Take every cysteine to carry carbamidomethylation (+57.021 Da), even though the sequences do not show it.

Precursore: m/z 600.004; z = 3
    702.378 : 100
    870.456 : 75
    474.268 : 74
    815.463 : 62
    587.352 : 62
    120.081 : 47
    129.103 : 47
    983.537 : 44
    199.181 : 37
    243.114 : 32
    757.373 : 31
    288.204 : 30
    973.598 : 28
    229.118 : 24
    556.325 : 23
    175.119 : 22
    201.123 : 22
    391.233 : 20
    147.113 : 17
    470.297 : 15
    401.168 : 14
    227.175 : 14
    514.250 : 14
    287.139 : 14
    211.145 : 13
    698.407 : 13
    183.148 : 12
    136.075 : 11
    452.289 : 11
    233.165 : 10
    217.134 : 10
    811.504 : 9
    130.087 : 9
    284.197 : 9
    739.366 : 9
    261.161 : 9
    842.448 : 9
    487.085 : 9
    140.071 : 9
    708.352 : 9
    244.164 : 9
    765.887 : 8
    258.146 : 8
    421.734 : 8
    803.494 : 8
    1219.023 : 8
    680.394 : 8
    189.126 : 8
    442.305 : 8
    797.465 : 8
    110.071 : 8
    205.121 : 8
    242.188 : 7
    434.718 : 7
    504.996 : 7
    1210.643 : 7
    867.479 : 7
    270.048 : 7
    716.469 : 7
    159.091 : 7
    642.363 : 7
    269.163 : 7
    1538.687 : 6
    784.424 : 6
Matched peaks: 175.119 (y1 +R) | 288.204 (y2 +I) | 474.268 (y4 +GE) | 587.352 (y5 +L) | 702.378 (y6 +D) | 815.463 (y7 +I) | 401.168 (b4) | 514.250 (b5 +L) | 757.373 (b7 +KD) | 870.456 (b8 +I) | 983.537 (b9 +I) | 739.366 (b7-H2O) | 258.146 (a3) | 199.181 (int(II-CO)) | 201.123 (int(LD-CO)) | 227.175 (int(II)) | 229.118 (int(LD)) | 242.188 (int(LK)) | 470.297 (int(LDLK))
Possible peptides: {"DGLDLKDIIIDLGEIR": "98%"}
Chemical formula: C79H136N20O27; Monoisotopic mass: 1796.9884 Da; Explained intensity: 55%; Residues the ladder does not order: D1-D4, K6-D7, G13-E14

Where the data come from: Sample conditions: run type: standard. The data were collected using HCD fragmentation. Sample: chemically synthesised peptides.